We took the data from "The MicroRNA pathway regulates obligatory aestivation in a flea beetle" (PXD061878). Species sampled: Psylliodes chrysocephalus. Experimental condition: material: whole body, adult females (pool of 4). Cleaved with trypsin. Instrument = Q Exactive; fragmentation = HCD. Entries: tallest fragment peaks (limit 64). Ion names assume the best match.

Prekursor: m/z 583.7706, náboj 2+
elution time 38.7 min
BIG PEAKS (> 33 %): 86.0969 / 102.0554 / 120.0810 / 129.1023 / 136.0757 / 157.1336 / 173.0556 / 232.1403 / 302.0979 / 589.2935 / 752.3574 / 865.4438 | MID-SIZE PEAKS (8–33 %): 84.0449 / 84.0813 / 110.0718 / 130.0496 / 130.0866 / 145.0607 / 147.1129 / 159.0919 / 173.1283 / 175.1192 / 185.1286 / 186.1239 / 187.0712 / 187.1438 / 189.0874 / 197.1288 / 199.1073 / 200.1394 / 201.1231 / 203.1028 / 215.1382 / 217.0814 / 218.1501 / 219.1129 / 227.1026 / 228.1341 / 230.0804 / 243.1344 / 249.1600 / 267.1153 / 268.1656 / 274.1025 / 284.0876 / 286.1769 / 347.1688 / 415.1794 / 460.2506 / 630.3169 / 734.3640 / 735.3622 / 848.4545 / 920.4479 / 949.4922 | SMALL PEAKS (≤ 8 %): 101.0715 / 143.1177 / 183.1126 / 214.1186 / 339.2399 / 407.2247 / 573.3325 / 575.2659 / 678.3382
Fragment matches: y1 +R at 175.1192, y2 +G at 232.1403, y3 +D at 347.1688, y4 +L at 460.2506, y5 +E at 589.2935, y6 +Y at 752.3574, y7 +L at 865.4438, b2 +DG at 173.0556, b3 +E at 302.0979, b4 +L at 415.1794, b3-18 at 284.0876, a2 at 145.0607, a3 at 274.1025, internal-GE at 187.0712, internal-EL-28 at 215.1382, internal-EL at 243.1344, immonium E-18 at 84.0449, immonium L/I at 86.0969, immonium E at 102.0554, immonium Y at 136.0757
Call: DGELYELDGR (very strong, 99%)
Modified residues: none
Error: +1.3 ppm
Intensity explained: 51%
Backbone bonds with an ion: 8 of 9
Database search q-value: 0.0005
Protein match: Ubiquitin carboxyl-terminal hydrolase (PSYICH_LOCUS13794, A0A9P0GJK8)
Precursor neutral mass: 1165.527 Da